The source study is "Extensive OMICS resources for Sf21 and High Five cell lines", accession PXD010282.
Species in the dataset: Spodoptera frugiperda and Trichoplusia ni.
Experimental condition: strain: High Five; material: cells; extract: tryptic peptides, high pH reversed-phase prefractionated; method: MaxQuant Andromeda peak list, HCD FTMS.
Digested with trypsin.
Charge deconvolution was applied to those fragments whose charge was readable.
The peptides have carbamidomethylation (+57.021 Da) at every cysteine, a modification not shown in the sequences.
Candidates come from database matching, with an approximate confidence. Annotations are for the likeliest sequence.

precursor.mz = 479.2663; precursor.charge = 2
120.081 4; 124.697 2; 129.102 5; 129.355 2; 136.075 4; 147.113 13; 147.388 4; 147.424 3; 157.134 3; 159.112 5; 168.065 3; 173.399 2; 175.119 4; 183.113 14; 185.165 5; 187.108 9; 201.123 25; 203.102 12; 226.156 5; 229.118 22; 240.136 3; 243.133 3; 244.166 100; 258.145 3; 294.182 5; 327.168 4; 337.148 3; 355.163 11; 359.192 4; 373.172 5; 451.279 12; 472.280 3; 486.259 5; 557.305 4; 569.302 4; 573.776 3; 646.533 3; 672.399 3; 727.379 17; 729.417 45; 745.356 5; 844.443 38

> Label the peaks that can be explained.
[(147.113, "y1 +K"), (244.166, "y2 +P"), (359.192, "y3 +D"), (472.280, "y4 +I"), (672.399, "y6 +SL"), (729.417, "y7 +G"), (844.443, "y8 +D"), (229.118, "b2 +LD"), (373.172, "b4 +GS"), (486.259, "b5 +L"), (129.102, "y1-18"), (226.156, "y2-18"), (355.163, "b4-18"), (201.123, "a2"), (258.145, "a3")]

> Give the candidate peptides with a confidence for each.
{"LDGSLIDPK": "high"}